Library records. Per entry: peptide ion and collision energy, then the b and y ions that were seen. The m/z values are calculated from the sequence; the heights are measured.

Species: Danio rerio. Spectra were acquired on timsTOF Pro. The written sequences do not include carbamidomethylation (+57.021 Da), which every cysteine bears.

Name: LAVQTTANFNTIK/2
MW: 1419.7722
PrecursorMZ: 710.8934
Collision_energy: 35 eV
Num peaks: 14
260.197 84 y2
284.197 70 b3
361.245 100 y3
412.255 62 b4
475.287 17 y4
513.303 21 b5
622.356 44 y5
685.388 98 b7
736.399 83 y6
799.431 36 b8
807.436 17 y7
908.484 48 y8
1009.531 65 y9
1137.590 57 y10

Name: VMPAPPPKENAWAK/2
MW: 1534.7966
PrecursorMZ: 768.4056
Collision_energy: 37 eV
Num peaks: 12
231.116 97 b2
328.169 81 b3
399.206 60 b4
404.229 100 y3
475.266 38 y4
496.259 13 b5
589.309 53 y5
690.364 69 b7
718.352 16 y6
1040.552 74 y9
1137.605 57 y10
1208.642 59 y11

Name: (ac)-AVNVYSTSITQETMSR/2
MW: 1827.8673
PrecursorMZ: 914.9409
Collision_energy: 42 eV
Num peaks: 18
213.123 25 b2
262.151 17 y2
327.166 100 b3
393.191 25 y3
426.235 31 b4
494.239 38 y4
589.298 31 b5
623.282 15 y5
676.330 14 b6
751.340 31 y6
777.378 9 b7
852.388 10 y7
965.472 11 y8
1052.504 18 y9
1078.542 19 b10
1153.552 10 y10
1240.584 24 y11
1403.647 5 y12

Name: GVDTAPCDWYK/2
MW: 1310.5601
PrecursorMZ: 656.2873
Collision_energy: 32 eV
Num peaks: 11
272.124 6 b3
310.176 32 y2
373.172 16 b4
444.209 21 b5
496.255 30 y3
611.282 12 y4
771.313 21 y5
868.366 100 y6
939.403 14 y7
1040.451 6 y8
1155.478 20 y9